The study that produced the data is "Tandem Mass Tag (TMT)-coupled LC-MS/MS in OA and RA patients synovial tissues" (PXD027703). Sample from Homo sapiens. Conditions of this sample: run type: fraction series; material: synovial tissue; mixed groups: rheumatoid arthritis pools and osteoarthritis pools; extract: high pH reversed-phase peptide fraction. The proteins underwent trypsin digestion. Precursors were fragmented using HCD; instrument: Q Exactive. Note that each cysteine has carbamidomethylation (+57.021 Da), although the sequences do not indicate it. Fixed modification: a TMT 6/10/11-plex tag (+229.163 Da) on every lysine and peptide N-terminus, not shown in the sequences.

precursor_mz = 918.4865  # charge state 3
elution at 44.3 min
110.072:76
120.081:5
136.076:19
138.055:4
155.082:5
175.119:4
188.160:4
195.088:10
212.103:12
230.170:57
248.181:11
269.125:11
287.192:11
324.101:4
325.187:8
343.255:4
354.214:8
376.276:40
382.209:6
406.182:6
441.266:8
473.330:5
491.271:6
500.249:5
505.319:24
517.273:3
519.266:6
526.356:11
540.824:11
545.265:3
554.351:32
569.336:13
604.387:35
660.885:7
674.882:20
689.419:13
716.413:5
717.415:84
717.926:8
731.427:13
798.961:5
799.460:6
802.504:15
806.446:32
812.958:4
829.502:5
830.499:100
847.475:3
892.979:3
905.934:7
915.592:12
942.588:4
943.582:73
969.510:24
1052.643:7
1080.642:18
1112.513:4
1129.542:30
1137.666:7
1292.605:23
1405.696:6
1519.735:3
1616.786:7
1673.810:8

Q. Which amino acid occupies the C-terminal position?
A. Lysine, symbol K.

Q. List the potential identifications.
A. GPGLYLIHGPNLYCYSDVEK
Confidence: 99%

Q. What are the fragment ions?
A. 110.07 H immonium, 136.08 Y immonium, 155.08 int(PG), 195.09 int(HG), 212.10 int(PN), 230.17 tag ion, 269.13 int(GPN), 287.19 b1, 324.10 int(YC), 325.19 int(PNL), 376.28 y1, 382.21 int(GPNL), 406.18 int(HGPN), 441.27 b3, 505.32 y2, 526.36 a4, 540.82 b8++, 554.35 b4, 569.34 b9++, 604.39 y3, 674.88 b11++, 689.42 a5, 717.42 b5, 731.43 b12++, 802.50 a6, 806.45 y5, 812.96 b13++, 830.50 b6, 892.98 b14++, 905.93 y13++, 915.59 a7, 943.58 b7, 969.51 y6, 1052.64 a8, 1080.64 b8, 1112.51 y7-NH3, 1129.54 y7, 1137.67 b9, 1292.61 y8, 1405.70 y9, 1519.74 y10, 1616.79 y11, 1673.81 y12

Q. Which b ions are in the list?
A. b1, b3, b4, b5, b6, b7, b8, b9, b11, b12, b13 and b14.

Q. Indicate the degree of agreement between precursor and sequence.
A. The computed m/z is 918.4839; the error is therefore +2.8 ppm.

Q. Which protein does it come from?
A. Hemopexin (HPX, P02790), residues 422 to 441.

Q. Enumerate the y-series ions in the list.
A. y1, y2, y3, y5, y6, y7, y8, y9, y10, y11, y12 and y13.